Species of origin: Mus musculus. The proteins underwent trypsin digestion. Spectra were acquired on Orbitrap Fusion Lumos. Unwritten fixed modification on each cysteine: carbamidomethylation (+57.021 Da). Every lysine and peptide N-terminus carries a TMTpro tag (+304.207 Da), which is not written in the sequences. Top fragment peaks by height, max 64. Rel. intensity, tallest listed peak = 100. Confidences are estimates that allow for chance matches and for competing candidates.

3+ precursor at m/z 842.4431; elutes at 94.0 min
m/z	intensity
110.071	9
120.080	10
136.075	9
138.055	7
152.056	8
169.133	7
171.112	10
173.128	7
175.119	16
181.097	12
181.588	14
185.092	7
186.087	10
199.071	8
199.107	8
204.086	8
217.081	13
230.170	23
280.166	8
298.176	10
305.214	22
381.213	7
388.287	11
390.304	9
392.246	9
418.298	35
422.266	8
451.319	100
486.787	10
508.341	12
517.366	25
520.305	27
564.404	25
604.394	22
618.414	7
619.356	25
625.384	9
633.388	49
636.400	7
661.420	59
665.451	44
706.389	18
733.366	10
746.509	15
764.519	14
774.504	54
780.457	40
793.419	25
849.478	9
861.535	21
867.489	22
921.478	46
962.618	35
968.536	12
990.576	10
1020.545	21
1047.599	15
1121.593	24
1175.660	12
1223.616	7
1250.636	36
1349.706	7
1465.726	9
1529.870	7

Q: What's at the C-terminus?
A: The residue is lysine (K).

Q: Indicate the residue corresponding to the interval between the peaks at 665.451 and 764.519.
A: Observed difference: 99.068. Matching residue: valine (V). Residue mass: 99.068.

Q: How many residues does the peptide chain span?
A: Number of residues: 17.

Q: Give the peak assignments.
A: 451.32 [y(1) +K]; 564.40 [y(2) +I]; 665.45 [y(3) +T]; 764.52 [y(4) +V]; 962.62 [y(6) +PT]; 392.25 [b(1) +S]; 520.31 [b(2) +Q]; 633.39 [b(3) +I]; 780.46 [b(4) +F]; 867.49 [b(5) +S]; 968.54 [b(6) +T]; 746.51 [y(4)-H2O]; 849.48 [b(5)-H2O]; 1223.62 [b(9)-H3PO4]; 1465.73 [b(11)-H3PO4]; 280.17 [int. PTV-H2O]; 298.18 [int. PTV]; 120.08 [imm. F]; 305.21 [tag ion]

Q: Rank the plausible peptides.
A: SQIFSTAS(+79.97)DNQPTVTIK (95%) / SQIFST(+79.97)ASDNQPTVTIK (5%)
Localization is not certain.

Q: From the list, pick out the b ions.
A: b1, b2, b3, b4, b5 and b6.

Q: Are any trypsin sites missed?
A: No missed cleavages.